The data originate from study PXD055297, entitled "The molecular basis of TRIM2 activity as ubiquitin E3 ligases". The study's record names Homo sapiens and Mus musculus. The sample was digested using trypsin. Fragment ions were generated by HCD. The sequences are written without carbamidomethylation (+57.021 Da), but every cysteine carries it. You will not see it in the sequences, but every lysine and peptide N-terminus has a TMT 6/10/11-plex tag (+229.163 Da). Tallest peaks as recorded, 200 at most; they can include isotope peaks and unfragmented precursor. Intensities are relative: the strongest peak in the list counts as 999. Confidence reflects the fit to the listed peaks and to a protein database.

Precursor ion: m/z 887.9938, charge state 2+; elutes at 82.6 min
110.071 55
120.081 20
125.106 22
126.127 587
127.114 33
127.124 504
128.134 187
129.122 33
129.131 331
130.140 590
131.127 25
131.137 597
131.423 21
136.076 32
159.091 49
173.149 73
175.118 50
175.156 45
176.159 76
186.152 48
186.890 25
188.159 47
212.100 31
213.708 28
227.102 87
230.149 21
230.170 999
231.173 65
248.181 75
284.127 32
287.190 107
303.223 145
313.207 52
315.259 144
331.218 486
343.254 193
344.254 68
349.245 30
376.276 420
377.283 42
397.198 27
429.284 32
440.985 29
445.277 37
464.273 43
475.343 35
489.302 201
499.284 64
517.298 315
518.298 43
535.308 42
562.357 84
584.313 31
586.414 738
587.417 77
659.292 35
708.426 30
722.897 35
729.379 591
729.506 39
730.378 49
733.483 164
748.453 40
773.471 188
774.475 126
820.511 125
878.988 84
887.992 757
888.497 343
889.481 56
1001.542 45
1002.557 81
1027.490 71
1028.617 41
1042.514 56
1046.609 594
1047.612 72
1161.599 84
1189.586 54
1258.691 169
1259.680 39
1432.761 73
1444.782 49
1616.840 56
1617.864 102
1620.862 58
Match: TWPDPESFPLK - 0.99
Modifications: only the fixed ones | Error: +1.3 ppm | Explained intensity: 77% | Observed mass: 1773.973 Da | Specificity: one end was not made by the enzyme
Annotated peaks:
Imm-F	120.08
tag reporter	126.13
tag reporter	127.12
tag reporter	128.13
tag reporter	129.13
tag reporter	130.14
tag reporter	131.14
Imm-W	159.09
PE internal	227.10
tag ion	230.17
tag ion M+1	231.17
a1	303.22
b1	331.22
y1	376.28
a2	489.30
b2-H2O	499.28
b2	517.30
b2 M+1	518.30
y3	586.41
y3 M+1	587.42
y10^2+	722.90
b4	729.38
b4 M+1	730.38
y4	733.48
y5	820.51
precursor-H2O^2+	878.99
precursor^2+	887.99
precursor^2+ M+1	888.50
y7-H2O	1028.62
b7	1042.51
y7	1046.61
y7 M+1	1047.61
b8	1189.59
y9	1258.69
y10	1444.78